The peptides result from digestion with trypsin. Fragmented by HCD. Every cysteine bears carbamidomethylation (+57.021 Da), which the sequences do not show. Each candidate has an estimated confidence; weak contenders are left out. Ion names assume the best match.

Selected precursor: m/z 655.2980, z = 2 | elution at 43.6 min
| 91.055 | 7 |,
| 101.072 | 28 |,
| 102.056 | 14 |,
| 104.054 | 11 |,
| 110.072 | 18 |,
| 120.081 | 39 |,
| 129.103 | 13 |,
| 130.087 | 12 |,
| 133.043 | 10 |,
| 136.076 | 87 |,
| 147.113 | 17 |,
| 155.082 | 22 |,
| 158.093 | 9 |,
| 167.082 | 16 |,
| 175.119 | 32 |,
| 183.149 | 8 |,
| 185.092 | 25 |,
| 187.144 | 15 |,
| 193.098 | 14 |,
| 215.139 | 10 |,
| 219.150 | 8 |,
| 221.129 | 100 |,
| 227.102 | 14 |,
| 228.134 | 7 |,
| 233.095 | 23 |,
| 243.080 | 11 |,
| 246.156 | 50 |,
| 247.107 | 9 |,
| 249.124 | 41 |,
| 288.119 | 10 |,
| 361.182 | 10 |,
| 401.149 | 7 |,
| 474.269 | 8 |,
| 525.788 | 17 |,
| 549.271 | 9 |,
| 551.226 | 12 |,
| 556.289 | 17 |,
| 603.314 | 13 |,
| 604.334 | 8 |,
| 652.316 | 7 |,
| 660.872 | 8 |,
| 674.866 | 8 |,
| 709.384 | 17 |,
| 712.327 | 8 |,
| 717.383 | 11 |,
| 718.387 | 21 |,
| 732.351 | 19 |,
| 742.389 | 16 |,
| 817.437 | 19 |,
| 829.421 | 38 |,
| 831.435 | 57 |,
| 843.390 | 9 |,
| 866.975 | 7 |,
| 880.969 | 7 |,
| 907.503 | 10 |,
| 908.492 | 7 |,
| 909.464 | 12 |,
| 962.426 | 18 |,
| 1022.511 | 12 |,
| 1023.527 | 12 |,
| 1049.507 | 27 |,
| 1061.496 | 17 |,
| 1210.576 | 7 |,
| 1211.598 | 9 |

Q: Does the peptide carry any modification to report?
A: Negative.

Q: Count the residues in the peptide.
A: Its length is 11 residues.

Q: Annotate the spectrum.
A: 175.119 y1 | 246.156 y2 | 556.289 y4 | 742.389 y6 | 829.421 y7 | 1049.507 y9 | 158.093 y1-NH3 | 243.080 b2-H2O | 102.056 a1 | 233.095 a2 | 104.054 immonium M | 120.081 immonium F | 136.076 immonium Y

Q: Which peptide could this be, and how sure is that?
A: EMGYSSVYFAR (0.99)

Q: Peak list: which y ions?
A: y1, y2, y4, y6, y7 and y9.

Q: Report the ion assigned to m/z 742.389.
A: The peak at m/z 742.389 comes from y6, that is, the last 6 residues (SVYFAR), charge 1+.

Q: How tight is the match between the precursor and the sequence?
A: The calculated m/z comes out at 655.2977, for an error of +0.4 ppm.

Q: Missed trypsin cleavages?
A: None present.